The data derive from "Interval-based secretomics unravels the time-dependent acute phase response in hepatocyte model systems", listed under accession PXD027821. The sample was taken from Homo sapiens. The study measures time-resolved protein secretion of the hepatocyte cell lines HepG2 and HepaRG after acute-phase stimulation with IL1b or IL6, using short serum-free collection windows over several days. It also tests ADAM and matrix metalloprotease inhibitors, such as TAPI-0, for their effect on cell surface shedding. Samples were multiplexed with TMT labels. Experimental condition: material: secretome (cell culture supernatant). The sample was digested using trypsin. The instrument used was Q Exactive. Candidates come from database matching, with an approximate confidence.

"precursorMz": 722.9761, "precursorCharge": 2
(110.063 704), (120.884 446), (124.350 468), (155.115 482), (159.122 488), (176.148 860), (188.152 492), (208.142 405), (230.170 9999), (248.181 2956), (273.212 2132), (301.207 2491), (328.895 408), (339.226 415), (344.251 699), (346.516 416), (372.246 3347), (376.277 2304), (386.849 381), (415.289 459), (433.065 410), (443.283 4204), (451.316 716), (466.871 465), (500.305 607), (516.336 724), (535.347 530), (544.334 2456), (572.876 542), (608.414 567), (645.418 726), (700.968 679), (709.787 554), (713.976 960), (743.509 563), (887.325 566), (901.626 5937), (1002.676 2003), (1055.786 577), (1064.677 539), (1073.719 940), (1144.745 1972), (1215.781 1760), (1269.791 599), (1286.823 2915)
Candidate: (tmt)-AAATPAK(tmt)K(tmt)
Assignment confidence: 0.98
Modified residues: a TMT 6/10/11-plex tag on the N-terminus, a TMT 6/10/11-plex tag on K7 and a TMT 6/10/11-plex tag on K8; Explained intensity: 67%; Protein: Nucleolin (NCL, P19338); Position in protein: 89-96; Precursor neutral mass: 1443.938 Da; Stretches of unproven order: P5-K7
Fragment matches:
376.277,y1 +K(tmt)
901.626,y4 +PAK(tmt)
451.316,y4^2
1002.676,y5 +T
1073.719,y6 +A
1144.745,y7 +A
572.876,y7^2
301.207,b1 +(tmt)-A
372.246,b2 +A
443.283,b3 +A
544.334,b4 +T
535.347,b7^2 +PAK(tmt)
273.212,a1
344.251,a2
415.289,a3
516.336,a4
713.976,prec-18^2
230.170,tag ion